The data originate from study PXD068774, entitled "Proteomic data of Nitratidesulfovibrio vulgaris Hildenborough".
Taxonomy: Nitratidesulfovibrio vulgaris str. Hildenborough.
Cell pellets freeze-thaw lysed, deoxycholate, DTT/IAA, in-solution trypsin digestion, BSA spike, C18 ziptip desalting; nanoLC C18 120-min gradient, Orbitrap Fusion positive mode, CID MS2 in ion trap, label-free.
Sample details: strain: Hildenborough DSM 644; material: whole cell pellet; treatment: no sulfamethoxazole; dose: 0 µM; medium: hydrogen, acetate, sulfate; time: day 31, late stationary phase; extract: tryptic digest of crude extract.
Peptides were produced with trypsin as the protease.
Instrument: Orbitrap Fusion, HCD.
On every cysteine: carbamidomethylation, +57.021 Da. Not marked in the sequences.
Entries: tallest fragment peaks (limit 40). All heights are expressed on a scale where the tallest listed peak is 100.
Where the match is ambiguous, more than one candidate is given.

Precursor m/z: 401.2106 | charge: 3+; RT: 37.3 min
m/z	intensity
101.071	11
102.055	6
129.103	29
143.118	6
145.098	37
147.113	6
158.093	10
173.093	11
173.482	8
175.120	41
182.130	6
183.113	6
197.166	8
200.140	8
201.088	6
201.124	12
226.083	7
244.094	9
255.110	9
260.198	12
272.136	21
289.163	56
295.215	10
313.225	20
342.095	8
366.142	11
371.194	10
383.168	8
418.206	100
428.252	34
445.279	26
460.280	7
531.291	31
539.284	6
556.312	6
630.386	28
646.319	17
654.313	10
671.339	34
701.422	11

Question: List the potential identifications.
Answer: KALDQDIENR
Conf.: secure, 99%

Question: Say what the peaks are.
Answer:
418.206: y3
289.163: y2
175.120: y1
428.252: b4
671.339: b6
531.291: y4
272.136: y2-NH3
313.225: b3
646.319: y5
101.071: Imm-Q
158.093: y1-NH3
654.313: b6-NH3
295.215: b3-H2O
244.094: internal-DQ
200.140: b2
183.113: b2-NH3
182.130: b2-H2O
556.312: b5
539.284: b5-NH3
102.055: Imm-E

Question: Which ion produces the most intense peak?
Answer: At m/z 418.206: y3, corresponding to the last 3 residues (ENR), charge 1+.

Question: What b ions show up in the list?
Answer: b2, b3, b4, b5 and b6.

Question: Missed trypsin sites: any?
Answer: The count is 1, after K1.

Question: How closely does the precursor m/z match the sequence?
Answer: Since the calculated m/z is 401.2106, the error works out to +0.1 ppm.